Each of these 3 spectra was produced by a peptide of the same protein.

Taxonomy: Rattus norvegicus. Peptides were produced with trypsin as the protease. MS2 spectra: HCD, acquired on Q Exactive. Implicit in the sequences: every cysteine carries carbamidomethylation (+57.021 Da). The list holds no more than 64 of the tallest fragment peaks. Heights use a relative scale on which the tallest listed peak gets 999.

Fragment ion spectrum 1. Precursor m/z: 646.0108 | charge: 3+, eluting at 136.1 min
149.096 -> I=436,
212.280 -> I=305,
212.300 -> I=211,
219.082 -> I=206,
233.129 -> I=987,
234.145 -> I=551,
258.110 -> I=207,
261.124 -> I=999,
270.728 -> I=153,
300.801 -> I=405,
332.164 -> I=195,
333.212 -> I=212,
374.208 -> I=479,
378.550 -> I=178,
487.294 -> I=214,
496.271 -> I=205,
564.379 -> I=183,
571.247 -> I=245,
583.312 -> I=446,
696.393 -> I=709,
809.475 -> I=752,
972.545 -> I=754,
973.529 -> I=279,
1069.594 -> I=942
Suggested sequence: TSSMIFSIPYIISYVSK
Est. probability: 0.99
Matched peaks:
234.145,y2
333.212,y3
496.271,y4
583.312,y5
696.393,y6
809.475,y7
972.545,y8
1069.594,y9
258.110,b3-H2O
233.129,internal PY-CO
261.124,internal PY
332.164,internal SMI
374.208,internal IPY
487.294,internal IPYI

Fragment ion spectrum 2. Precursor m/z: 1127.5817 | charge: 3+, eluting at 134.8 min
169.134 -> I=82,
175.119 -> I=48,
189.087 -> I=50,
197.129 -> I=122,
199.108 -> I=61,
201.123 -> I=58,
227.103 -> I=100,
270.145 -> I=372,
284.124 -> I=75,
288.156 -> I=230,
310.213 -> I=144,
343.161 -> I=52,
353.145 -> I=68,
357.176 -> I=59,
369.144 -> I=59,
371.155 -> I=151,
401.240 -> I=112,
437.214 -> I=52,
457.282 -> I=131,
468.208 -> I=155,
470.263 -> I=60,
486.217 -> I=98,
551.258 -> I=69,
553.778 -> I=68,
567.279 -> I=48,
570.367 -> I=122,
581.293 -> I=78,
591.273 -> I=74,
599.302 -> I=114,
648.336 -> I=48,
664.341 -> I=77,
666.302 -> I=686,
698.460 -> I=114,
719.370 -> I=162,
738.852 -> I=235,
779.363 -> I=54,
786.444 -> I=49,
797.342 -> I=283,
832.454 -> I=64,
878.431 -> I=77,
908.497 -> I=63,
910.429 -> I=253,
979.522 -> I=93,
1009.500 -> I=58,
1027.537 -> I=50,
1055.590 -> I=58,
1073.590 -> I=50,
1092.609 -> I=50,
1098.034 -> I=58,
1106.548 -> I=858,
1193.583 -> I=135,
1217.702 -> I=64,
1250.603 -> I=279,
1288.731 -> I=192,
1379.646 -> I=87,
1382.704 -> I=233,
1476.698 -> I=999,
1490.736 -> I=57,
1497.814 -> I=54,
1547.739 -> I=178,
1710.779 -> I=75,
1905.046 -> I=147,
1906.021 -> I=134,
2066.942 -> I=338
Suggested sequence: STVLSEPVLFLKPSTAYAPEGSPVLMPAYCR
Est. probability: 0.99
Matched peaks:
175.119,y1
666.302,y5
797.342,y6
910.429,y7
1009.500,y8
1106.548,y9
553.778,y9++
1193.583,y10
1250.603,y11
1379.646,y12
1476.698,y13
738.852,y13++
1547.739,y14
1098.034,y20++
1382.704,y25++
189.087,b2
288.156,b3
401.240,b4
1073.590,b10
1905.046,b18
270.145,b3-H2O
470.263,b5-H2O
599.302,b6-H2O
169.134,internal PV-CO
197.129,internal PV
199.108,internal EP-CO
201.123,internal TV
227.103,internal EP
284.124,internal PEG
310.213,internal PVL
357.176,internal PSTA
371.155,internal PEGS
457.282,internal PVLF
468.208,internal PEGSP
567.279,internal PEGSPV
570.367,internal PVLFL
591.273,internal PSTAYA
698.460,internal PVLFLK

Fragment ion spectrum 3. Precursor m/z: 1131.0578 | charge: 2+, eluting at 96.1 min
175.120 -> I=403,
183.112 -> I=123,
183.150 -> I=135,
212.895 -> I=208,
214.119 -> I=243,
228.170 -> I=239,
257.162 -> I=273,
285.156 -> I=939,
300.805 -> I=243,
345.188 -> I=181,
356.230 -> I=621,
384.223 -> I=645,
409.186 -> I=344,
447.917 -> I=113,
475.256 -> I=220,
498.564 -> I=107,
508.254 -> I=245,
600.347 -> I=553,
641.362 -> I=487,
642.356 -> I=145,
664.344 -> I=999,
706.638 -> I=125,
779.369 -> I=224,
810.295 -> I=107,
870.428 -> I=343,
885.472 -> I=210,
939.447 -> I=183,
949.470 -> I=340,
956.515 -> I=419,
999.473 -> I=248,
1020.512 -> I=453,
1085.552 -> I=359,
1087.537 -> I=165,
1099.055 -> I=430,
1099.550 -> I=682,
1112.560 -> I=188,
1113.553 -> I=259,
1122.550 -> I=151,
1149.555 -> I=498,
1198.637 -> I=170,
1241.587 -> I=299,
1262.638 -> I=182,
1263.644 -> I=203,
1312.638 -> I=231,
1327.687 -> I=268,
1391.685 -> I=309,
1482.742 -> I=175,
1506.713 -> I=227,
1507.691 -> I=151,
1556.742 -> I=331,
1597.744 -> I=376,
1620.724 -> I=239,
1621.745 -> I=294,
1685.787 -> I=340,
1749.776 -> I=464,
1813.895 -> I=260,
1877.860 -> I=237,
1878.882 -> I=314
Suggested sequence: GVGAVKENDEIEAGIDGVVSM[Oxidation]R
Est. probability: 0.99
Matched peaks:
175.120,y1
409.186,y3
508.254,y4
664.344,y6
779.369,y7
949.470,y9
1020.512,y10
1149.555,y11
1262.638,y12
1391.685,y13
1506.713,y14
1749.776,y16
1877.860,y17
939.447,y17++
214.119,b3
285.156,b4
384.223,b5
641.362,b7
870.428,b9
999.473,b10
1112.560,b11
1241.587,b12
1312.638,b13
1482.742,b15
1597.744,b16
345.188,y3-CH4SO
600.347,y6-CH4SO
885.472,y9-CH4SO
956.515,y10-CH4SO
1085.552,y11-CH4SO
1198.637,y12-CH4SO
1327.687,y13-CH4SO
1556.742,y15-CH4SO
1685.787,y16-CH4SO
1813.895,y17-CH4SO
257.162,a4
356.230,a5
1099.055,parent-CH4SO++
1122.550,parent-NH3++
228.170,internal VK
1099.550,parent-CH4SO++ isotope
1113.553,b11 isotope
1263.644,y12 isotope

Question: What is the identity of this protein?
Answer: Oxaloacetate tautomerase FAHD1, mitochondrial (Fahd1, Q6AYQ8).

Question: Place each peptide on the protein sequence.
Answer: STVLSEPVLFLKPSTAYAPEGSPVLMPAYCR (33-63), TSSMIFSIPYIISYVSK (159-175), GVGAVKENDEIEAGIDGVVSMR (192-213).

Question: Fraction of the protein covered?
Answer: That is 70 of 221 residues, so 32%.